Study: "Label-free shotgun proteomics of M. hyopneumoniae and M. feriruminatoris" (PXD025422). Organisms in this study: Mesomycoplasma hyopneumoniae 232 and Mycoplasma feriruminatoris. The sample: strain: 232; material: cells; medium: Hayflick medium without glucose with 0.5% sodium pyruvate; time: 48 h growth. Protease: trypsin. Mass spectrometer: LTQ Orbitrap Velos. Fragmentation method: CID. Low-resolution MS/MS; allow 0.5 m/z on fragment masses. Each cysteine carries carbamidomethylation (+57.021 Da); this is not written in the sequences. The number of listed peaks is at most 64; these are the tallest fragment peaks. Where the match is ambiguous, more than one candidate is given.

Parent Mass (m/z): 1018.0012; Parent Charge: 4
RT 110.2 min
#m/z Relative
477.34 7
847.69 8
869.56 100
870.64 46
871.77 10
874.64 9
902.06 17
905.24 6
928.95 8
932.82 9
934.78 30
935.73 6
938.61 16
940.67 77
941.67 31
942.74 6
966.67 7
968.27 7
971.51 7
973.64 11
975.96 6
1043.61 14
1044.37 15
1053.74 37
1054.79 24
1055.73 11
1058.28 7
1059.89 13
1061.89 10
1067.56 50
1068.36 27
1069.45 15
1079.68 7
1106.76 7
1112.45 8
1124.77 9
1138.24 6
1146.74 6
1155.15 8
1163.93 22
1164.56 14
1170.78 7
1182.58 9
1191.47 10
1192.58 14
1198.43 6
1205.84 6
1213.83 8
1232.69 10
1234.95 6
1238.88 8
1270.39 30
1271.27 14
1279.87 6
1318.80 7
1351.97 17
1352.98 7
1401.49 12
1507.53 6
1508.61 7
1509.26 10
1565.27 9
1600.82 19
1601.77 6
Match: TIVYNVN(+0.98)CDTITEDDRILSSASCTTNALAPLVNALDK - outside chance, 30% or TIVYN(+0.98)VNCDTITEDDRILSSASCTTNALAPLVNALDK - outside chance, 30% or TIVYNVNCDTITEDDRILSSASCTTN(+0.98)ALAPLVNALDK - outside chance, 15%
The peaks do not settle the modification site.
Observed mass: 4067.976 Da
Assignments under the best match: y8 (869.56), y9 (940.67), y10 (1053.74), y11 (1124.77), y12 (1238.88), y33^3 (1198.43), b4 (477.34), b19^2 (1112.45), b21^2 (1191.47), b27^2 (1508.61), b28^2 (1565.27), y11-H2O (1106.76), b10-NH3 (1164.56), b21-H2O^2 (1182.58), y15 or b29^2 (1600.82), y8 M+1 (870.64), y9 M+1 (941.67), y10 M+1 (1054.79)